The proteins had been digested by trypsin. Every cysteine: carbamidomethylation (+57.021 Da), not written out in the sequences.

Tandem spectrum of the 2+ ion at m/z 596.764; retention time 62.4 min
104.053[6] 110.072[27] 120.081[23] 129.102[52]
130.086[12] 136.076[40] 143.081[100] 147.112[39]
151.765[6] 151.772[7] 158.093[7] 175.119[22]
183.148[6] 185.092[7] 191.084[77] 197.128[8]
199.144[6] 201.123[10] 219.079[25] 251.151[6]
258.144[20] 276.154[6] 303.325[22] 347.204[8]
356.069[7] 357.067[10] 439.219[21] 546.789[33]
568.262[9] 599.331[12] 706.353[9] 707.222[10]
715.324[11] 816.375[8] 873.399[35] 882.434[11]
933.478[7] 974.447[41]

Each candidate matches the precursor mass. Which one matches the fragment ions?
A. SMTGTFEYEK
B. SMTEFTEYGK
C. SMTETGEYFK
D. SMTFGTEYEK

Option A: SMTGTFEYEK. Matches among the b and y ions: 9 for A, 4 for B, 4 for C and 7 for D.

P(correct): 99%
Explained peaks:
104.053	M immonium
120.081	F immonium
129.102	y1-H2O
130.086	y1-NH3
136.076	Y immonium
147.112	y1
191.084	a2
219.079	b2
258.144	y2-H2O
276.154	y2
439.219	y3
568.262	y4
715.324	y5
816.375	y6
873.399	y7
974.447	y8